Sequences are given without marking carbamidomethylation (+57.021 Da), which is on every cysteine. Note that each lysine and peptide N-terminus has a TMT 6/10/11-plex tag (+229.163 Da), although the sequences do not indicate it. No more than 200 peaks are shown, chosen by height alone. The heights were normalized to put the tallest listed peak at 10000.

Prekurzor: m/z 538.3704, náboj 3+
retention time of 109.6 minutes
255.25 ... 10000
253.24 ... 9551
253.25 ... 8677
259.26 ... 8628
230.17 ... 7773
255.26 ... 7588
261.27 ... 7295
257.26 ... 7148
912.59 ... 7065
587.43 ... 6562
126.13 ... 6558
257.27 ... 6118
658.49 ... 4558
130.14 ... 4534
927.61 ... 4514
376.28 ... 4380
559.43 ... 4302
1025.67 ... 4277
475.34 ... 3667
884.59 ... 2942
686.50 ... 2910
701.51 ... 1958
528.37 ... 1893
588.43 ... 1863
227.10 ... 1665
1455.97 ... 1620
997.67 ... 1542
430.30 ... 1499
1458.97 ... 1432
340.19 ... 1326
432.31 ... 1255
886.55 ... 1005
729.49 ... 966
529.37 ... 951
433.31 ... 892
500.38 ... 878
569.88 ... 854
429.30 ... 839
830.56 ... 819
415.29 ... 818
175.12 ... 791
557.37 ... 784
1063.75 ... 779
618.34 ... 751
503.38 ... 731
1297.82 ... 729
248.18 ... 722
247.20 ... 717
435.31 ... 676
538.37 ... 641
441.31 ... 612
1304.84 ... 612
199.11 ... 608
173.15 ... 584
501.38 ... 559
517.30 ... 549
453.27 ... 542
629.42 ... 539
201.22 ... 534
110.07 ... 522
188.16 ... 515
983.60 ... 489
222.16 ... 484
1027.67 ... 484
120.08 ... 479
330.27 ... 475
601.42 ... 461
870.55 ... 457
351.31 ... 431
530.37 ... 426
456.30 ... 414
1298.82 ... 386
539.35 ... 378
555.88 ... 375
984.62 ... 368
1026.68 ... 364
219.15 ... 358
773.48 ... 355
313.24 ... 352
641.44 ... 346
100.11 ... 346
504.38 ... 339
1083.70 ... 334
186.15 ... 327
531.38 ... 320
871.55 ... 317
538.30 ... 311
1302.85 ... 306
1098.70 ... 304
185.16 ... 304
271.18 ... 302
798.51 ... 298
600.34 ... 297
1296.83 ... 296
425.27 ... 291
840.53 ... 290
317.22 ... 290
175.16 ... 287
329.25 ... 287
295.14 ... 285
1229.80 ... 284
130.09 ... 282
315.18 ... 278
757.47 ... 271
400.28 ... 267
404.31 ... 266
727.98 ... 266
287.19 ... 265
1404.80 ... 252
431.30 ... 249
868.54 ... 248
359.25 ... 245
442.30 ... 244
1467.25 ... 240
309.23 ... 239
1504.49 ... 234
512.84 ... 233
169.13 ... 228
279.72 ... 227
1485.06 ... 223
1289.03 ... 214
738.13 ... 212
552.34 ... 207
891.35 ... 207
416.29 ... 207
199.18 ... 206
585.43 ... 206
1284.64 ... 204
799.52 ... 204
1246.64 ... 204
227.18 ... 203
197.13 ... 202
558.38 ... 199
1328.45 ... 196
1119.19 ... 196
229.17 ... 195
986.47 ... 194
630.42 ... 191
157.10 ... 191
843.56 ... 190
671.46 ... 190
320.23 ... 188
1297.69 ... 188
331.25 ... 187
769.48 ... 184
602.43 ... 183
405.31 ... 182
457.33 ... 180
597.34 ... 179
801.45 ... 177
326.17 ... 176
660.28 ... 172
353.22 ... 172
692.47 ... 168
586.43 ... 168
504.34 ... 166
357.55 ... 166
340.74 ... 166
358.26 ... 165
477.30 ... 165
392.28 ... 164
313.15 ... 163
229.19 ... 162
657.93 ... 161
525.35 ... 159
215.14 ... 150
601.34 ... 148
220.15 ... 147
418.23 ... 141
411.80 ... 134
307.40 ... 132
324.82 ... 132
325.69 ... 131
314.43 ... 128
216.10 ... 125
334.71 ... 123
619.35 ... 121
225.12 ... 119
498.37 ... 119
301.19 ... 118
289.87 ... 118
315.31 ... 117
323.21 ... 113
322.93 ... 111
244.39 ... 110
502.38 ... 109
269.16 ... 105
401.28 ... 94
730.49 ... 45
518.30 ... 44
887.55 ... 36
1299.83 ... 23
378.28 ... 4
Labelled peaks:
mz,ion
376.28,y1 +K
475.34,y2 +V
701.51,y4 +LL
830.56,y5 +E
927.61,y6 +P
587.43,b1 +K
686.50,b2 +V
392.28,b3 2+ +P
912.59,b4 +E
1025.67,b5 +L
569.88,b6 2+ +L
358.26,y1-H2O
359.25,y1-NH3
457.33,y2-H2O
504.34,b5-H2O 2+
559.43,a1
658.49,a2
884.59,a4
538.37,prec 3+
326.17,int. VPE
340.19,int. PEL
453.27,int. PELL
552.34,int. PELLV
230.17,cleaved tag
126.13,reporter
130.14,reporter
588.43,b1 13C
1026.68,b5 13C
Sequence: KVPELLVK
Confidence: 99%
Modifications: only the fixed ones | Theoretical neutral mass: 1612.0896 Da | Error: -0.1 ppm | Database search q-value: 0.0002 | Protein's organism: Mytilus galloprovincialis | Observed mass: 1612.089 Da

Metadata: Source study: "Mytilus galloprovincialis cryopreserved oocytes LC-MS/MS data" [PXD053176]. Source organism: Mytilus galloprovincialis. Experimental condition: material: oocytes; multiplexed conditions: seawater control, DMSO 1.5 M, ethylene glycol 1.5 M, each cryoprotectant with flash freezing or monitored slow freezing; fraction: 7. The peptides come from proteins digested with trypsin. Spectrometer: LTQ Orbitrap Elite.